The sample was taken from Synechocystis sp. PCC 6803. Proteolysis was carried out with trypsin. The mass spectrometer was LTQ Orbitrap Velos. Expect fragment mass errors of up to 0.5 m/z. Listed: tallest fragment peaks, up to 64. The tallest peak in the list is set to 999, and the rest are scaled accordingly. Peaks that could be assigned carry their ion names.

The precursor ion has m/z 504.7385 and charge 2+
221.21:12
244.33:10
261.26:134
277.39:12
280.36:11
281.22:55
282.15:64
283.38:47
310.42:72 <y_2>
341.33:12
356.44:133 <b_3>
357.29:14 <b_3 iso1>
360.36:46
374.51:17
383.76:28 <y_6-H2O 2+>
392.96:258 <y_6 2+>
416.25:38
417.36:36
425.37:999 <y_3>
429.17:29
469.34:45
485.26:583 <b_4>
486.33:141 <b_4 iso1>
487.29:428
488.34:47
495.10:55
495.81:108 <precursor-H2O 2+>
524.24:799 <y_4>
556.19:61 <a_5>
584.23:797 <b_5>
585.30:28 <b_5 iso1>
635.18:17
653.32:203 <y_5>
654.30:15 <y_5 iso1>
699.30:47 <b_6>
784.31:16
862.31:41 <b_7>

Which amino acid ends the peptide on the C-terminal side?
Lysine, K.

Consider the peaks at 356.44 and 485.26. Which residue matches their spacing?
That is a gap of 128.82, so it matches glutamate (E) (residue mass 129.04).

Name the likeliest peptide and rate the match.
[Gln->pyro-Glu]-QIMEVDYK (confident)

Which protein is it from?
NAD(P)H-quinone oxidoreductase chain 5 (ndhF, Q55429), residues 625 to 632.

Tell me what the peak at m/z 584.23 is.
At m/z 584.23 the ion is b_5, which denotes the first 5 residues (QIMEV), charge 1+.